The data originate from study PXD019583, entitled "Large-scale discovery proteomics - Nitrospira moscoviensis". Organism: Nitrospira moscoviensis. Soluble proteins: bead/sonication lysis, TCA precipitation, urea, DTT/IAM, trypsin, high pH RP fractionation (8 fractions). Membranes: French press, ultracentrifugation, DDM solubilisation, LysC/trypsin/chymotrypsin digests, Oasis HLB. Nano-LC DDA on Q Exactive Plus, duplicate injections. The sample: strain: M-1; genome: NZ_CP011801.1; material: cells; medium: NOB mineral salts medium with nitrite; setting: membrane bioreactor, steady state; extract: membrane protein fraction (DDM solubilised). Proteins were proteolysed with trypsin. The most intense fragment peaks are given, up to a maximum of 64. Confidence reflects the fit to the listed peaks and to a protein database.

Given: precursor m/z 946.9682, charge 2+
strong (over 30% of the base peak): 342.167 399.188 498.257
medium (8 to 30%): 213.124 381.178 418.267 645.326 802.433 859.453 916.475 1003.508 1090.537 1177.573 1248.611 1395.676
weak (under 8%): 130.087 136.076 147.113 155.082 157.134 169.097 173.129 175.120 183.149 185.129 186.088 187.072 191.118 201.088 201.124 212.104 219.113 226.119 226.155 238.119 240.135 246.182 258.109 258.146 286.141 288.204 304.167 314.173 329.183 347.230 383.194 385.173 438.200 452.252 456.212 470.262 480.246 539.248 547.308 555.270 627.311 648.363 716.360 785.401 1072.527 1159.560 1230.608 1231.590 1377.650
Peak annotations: 399.188 is b4; 498.257 is b5; 342.167 is b3; 213.124 is b2; 645.326 is b6; 1177.573 is y13; 916.475 is y10; 802.433 is y8; 859.453 is y9; 1395.676 is y15; 1248.611 is y14; 418.267 is y4; 1003.508 is y11; 1090.537 is y12; 381.178 is b4-H2O; 147.113 is y1; 201.088 is int. AE; 347.230 is y3; 470.262 is a5; 258.109 is int. AEG; 716.360 is b7; 130.087 is y1-NH3; 547.308 is y5; 246.182 is y2; 480.246 is b5-H2O; 304.167 is int. GVF; 187.072 is int. EG; 185.129 is a2; 1159.560 is y13-H2O; 385.173 is int. PGTE; 648.363 is y6; 173.129 is int. TV-CO; 155.082 is int. GP; 201.124 is int. TV; 286.141 is int. EGV; 219.113 is int. FA; 314.173 is a3; 191.118 is int. FA-CO; 456.212 is int. PGTEA; 1230.608 is y14-H2O; 785.401 is y8-NH3; 1231.590 is y14-NH3; 627.311 is b6-H2O; 1072.527 is y12-H2O; 212.104 is int. GGP
Proposed peptide: (+27.99)-LAEGVFASSSGGPGTEATVK
Chance of being right: 0.90
PTMs: formylation on the N-terminus; Molecular formula: C81H129N21O31; Error: +2.9 ppm; Protein: Putative Vitamin B12 transporter BtuB (NITMOv2_1830, A0A0K2GBC1); Position in protein: 84-103; Taxon: Nitrospira moscoviensis; Neutral mass: 1891.922 Da